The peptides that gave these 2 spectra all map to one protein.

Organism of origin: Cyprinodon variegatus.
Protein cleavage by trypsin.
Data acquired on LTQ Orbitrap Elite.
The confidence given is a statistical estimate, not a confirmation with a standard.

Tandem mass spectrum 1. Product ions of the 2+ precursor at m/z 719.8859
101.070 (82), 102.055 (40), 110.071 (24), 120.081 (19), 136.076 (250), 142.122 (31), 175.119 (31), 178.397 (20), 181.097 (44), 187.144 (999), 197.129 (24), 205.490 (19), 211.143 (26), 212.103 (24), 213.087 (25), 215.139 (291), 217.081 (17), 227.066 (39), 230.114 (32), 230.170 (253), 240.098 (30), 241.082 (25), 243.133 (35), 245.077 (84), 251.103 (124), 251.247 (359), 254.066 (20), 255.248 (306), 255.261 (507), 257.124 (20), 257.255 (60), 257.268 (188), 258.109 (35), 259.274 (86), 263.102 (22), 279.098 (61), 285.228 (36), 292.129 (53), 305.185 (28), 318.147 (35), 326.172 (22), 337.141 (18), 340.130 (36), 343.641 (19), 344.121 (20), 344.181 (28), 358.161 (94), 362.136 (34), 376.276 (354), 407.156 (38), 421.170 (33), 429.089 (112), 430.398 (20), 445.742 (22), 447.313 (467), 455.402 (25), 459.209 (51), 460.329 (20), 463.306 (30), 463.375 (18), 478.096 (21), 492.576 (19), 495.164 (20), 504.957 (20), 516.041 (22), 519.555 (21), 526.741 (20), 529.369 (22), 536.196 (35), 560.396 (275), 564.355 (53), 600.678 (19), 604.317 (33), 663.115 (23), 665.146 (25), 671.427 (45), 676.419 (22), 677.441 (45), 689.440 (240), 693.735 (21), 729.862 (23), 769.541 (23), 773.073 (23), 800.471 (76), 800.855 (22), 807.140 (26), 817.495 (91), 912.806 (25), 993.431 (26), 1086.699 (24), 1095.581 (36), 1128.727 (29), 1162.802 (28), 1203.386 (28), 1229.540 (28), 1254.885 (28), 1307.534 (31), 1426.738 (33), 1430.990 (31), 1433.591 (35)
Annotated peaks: 376.28 is y(1); 447.31 is y(2); 560.40 is y(3); 689.44 is y(4); 817.50 is y(5); 1095.58 is y(7); 215.14 is b(2); 344.18 is b(3); 459.21 is b(4); 671.43 is y(4)-H2O; 800.47 is y(5)-NH3; 197.13 is b(2)-H2O; 326.17 is b(3)-H2O; 187.14 is a(2); 217.08 is ED-CO internal; 227.07 is ED-H2O internal; 230.11 is QE-CO internal; 240.10 is QE-H2O internal; 243.13 is LE internal; 245.08 is ED internal; 251.10 is DY-CO internal; 258.11 is QE internal; 279.10 is DY internal; 292.13 is YQ internal; 358.16 is LED internal; 407.16 is DYQ internal; 421.17 is YQE internal; 536.20 is EDYQ internal; 101.07 is Q immonium; 102.06 is E immonium; 136.08 is Y immonium; 230.17 is whole tag
Ranking:
  TLEDYQELAK[TMT6plex]: confident

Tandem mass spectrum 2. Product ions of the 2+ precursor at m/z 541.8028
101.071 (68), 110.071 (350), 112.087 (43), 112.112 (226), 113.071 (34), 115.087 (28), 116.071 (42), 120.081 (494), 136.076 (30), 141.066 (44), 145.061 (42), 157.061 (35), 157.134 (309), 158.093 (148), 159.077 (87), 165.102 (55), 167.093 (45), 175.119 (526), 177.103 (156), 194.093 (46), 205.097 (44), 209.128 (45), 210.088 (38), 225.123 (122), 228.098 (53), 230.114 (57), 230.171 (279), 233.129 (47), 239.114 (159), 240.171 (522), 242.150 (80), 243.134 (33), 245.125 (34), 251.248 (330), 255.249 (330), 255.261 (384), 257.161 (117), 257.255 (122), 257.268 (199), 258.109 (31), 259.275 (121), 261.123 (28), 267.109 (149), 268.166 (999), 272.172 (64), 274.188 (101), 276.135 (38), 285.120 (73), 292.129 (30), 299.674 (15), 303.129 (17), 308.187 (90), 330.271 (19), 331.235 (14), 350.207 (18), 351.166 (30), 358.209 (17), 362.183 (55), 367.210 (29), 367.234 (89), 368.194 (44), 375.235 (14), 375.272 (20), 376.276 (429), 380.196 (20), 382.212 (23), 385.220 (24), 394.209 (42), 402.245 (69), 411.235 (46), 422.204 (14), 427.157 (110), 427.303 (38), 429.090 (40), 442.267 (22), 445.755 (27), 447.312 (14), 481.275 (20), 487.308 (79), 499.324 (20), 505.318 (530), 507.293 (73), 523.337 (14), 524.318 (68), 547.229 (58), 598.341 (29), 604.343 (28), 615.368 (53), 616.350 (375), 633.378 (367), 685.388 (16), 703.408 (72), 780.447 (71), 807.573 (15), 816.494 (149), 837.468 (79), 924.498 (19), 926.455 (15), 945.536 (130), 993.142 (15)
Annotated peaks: 175.12 is y(1); 375.24 is y(3); 604.34 is y(5); 703.41 is y(6); 816.49 is y(7); 945.54 is y(8); 267.11 is b(2); 380.20 is b(3); 411.24 is b(7)^2; 158.09 is y(1)-NH3; 245.13 is y(2)-NH3; 358.21 is y(3)-NH3; 362.18 is b(3)-H2O; 239.11 is a(2); 101.07 is Q immonium; 110.07 is H immonium; 112.09 is R-NH3 immonium
Ranking:
  HELVTQLSR: confident

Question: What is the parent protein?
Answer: Hexose-6-phosphate dehydrogenase (glucose 1-dehydrogenase) (A0A3Q2CHZ9).

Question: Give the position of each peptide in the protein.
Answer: TLEDYQELAK (118-127), HELVTQLSR (751-759).

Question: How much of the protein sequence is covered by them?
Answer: 19 of 790 residues, which is 2%.